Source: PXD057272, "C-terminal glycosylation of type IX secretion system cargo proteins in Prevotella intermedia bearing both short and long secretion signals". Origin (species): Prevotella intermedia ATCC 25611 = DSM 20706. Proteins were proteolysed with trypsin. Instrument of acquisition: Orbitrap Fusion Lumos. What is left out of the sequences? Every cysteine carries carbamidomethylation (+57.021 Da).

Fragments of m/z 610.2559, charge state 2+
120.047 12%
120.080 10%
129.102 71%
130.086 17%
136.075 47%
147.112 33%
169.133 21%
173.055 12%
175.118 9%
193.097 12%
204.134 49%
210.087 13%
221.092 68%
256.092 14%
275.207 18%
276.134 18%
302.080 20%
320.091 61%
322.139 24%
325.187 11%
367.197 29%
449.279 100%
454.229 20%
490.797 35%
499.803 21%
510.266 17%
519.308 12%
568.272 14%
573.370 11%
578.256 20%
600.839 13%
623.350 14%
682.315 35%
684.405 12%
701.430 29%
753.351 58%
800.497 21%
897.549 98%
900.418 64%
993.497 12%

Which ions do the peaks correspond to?
147.11 (y(1)) | 204.13 (y(2)) | 367.20 (y(3)) | 454.23 (y(4)) | 568.27 (y(5)) | 682.32 (y(6)) | 753.35 (y(7)) | 900.42 (y(8)) | 173.06 (b(2)) | 320.09 (b(3)) | 129.10 (y(1)-H2O) | 130.09 (y(1)-NH3) | 256.09 (b(3)-CH4SO) | 302.08 (b(3)-H2O) | 578.26 (parent-CH4SO^2) | 120.08 (imm. F) | 136.08 (imm. Y)

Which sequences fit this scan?
N[Deamidated]GM[Oxidation]FANNSYGK
Assignment confidence: very high
Runners-up: -

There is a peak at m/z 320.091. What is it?
m/z 320.091 corresponds to b(3), i.e. the first 3 residues (NGM), charge 1+.

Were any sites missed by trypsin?
Zero missed sites.

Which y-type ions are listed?
y1, y2, y3, y4, y5, y6, y7 and y8.

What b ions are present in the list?
b2 and b3.